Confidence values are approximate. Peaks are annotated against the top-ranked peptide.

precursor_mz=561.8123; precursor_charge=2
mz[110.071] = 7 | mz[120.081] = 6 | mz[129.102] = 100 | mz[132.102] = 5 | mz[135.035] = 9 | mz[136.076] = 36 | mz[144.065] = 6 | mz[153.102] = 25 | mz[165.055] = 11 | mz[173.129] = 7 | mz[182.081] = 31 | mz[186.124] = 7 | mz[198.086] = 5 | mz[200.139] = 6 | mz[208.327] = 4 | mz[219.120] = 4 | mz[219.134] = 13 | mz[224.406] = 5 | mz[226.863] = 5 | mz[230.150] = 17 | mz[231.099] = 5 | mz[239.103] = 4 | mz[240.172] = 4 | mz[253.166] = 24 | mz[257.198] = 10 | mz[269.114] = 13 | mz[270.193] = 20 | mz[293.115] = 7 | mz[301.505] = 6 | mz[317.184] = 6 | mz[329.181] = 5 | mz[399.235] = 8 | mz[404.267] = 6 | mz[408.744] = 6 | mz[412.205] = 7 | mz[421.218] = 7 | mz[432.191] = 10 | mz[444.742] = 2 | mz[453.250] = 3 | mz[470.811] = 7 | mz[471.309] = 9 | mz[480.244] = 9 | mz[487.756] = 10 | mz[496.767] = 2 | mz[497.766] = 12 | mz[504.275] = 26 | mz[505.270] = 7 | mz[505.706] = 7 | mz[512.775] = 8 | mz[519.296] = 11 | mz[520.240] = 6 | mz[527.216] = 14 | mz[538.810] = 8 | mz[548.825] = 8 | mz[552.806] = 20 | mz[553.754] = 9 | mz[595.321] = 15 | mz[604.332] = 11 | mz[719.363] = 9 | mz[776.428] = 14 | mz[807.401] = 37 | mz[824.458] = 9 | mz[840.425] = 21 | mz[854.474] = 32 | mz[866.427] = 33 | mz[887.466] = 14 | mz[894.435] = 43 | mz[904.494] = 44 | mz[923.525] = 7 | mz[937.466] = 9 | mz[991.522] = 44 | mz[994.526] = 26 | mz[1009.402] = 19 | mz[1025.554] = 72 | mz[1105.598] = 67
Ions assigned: 132.102 y1 +L | 219.134 y2 +S | 604.332 y5 +EKQ | 719.363 y6 +D | 866.427 y7 +F | 994.526 y8 +K | 497.766 y8^2 | 257.198 b2 +KK | 404.267 b3 +F | 519.296 b4 +D | 776.428 b6 +EK | 904.494 b7 +Q | 991.522 b8 +S | 329.181 y3-H2O | 240.172 b2-NH3 | 887.466 b7-NH3 | 487.756 b8-NH3^2 | 552.806 precursor-H2O^2 | 520.240 KFDE internal | 120.081 imm. F
Match: KKFDEKQSL
Confidence: very high, 99%
Molecular formula: C50H83N13O16; Theoretical neutral mass: 1121.6081 Da; Mass error: +1.8 ppm; Explained intensity: 26%; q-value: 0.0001; Neutral mass: 1121.610 Da

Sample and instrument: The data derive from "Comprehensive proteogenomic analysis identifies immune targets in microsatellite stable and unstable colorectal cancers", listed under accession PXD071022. The sample was prepared from Homo sapiens. Recorded for this sample: material: primary tumor tissue (colon); clinical group: colorectal adenocarcinoma; extract: HLA class I peptides (W6/32 immunoprecipitation). Digestion enzyme: none used. Instrument for these spectra: Orbitrap Ascend.